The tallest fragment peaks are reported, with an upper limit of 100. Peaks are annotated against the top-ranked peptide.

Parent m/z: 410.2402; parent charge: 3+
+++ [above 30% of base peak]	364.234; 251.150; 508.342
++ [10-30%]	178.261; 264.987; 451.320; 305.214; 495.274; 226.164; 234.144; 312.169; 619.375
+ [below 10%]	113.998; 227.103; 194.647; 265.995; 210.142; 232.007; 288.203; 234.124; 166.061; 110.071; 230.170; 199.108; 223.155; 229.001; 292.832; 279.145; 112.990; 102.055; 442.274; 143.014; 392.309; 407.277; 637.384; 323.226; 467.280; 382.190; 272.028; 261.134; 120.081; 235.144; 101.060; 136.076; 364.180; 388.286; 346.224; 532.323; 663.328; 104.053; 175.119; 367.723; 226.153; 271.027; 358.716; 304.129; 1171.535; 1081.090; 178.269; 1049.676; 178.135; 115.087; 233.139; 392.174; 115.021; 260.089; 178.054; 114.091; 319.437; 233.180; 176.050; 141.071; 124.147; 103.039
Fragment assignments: 451.320 -> y1 +K(tmtpro), 226.164 -> y1^2+, 508.342 -> y2 +G, 637.384 -> y3 +E, 367.723 -> y4^2+ +P, 251.150 -> b2 +LH, 364.234 -> b3 +L, 495.274 -> b4 +M, 619.375 -> y3-H2O, 358.716 -> y4-H2O^2+, 233.139 -> b2-H2O, 346.224 -> b3-H2O, 223.155 -> a2, 467.280 -> a4, 199.108 -> internal PE-CO, 227.103 -> internal PE, 382.190 -> internal HLM, 102.055 -> imm(E), 104.053 -> imm(M), 110.071 -> imm(H), 305.214 -> whole tag
Proposed peptide: LHLMPEGK(tmtpro) (99%)
Modified residues: a TMTpro tag on K8; Formula: C49[13C]7H94N12[15N]2O14S; Monoisotopic mass: 1227.6970 Da; Cleavages seen: 6 of 7; Protein: Serine hydrolase BPHL (Bphl, Q8R164); Location: 264-271; Species: Mus musculus

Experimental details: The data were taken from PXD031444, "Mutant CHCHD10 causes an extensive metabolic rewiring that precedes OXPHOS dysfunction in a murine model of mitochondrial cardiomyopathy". Taxonomy: Mus musculus. The sample: material: heart. Digest: trypsin. Acquisition details: instrument Orbitrap Fusion Lumos, fragmentation HCD.